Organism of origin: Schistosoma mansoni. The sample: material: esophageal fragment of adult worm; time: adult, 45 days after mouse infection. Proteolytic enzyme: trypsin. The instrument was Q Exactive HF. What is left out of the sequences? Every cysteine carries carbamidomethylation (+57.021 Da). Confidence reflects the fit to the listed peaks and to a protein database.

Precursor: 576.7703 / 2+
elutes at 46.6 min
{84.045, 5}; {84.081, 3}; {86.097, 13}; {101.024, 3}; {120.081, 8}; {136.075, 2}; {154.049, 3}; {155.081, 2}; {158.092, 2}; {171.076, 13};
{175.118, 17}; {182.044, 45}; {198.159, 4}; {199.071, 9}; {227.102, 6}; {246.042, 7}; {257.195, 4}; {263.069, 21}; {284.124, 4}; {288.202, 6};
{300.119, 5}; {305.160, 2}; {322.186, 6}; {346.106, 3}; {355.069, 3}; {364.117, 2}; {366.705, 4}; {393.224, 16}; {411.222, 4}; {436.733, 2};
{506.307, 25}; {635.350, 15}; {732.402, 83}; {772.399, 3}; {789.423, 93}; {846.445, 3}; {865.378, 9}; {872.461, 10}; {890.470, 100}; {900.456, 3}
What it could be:
1) DM[Oxidation]TGPEIAFR (confidence 0.99)
Calculated mass: 1151.5281 Da; Error: -1.8 ppm; Share of listed intensity explained: 81%; Bond coverage: 8 of 9; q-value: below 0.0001; Source protein: Coatomer subunit gamma (G4V6J3); Protein positions: 118-127; Organism: Schistosoma mansoni; Measured neutral mass: 1151.526 Da; Order not shown by the fragments: D1-M2
Marked peaks: y8 = 890.47, y7 = 789.42, y6 = 732.40, y4 = 506.31, b2 = 263.07, y1 = 175.12, y3 = 393.22, y5 = 635.35, imm. L/I = 86.10, y8-H2O = 872.46, b2-CH4SO = 199.07, imm. F = 120.08, y2 = 322.19, int. PE = 227.10, imm. E-H2O = 84.05, b3-CH4SO = 300.12, y6 2+ = 366.71, int. PEIA = 411.22, int. GPE = 284.12, b3-H2O = 346.11, y7-NH3 = 772.40, b3 = 364.12, y1-NH3 = 158.09, int. GP = 155.08, y8-H2O 2+ = 436.73, y2-NH3 = 305.16